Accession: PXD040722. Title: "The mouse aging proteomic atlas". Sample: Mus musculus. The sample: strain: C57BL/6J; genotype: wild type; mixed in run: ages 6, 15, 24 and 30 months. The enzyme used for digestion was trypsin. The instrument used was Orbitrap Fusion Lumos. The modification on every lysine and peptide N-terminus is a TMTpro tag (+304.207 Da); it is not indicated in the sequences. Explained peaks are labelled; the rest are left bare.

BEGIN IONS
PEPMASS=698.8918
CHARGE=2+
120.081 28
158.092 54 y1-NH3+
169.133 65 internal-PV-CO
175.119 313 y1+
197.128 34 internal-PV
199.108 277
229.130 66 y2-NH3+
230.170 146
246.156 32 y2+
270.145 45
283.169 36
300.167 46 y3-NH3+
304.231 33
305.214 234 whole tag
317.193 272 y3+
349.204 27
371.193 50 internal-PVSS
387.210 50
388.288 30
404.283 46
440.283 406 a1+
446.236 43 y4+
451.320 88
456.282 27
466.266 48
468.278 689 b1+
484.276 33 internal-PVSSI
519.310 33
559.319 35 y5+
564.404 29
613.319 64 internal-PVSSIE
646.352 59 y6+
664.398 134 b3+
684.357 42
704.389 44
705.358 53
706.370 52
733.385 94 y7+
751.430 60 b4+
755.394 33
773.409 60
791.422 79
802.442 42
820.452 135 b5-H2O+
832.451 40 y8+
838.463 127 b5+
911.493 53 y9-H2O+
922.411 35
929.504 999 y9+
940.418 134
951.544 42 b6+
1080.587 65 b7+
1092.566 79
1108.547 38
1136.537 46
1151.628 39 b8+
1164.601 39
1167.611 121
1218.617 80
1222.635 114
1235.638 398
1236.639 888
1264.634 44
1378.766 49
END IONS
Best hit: YPVSSIEAAR (confident)
Modified residues: only the fixed ones | Molecular formula: C56[13C]7H102N14[15N]2O19 | Theoretical neutral mass: 1395.7683 Da | Bond coverage: 9 of 9 | Protein match: Lamina-associated polypeptide 2, isoforms alpha/zeta (Tmpo, Q61033) | Residues: 519-528 | Protein's organism: Mus musculus | Observed mass: 1395.769 Da | Residues whose order the peaks leave open: none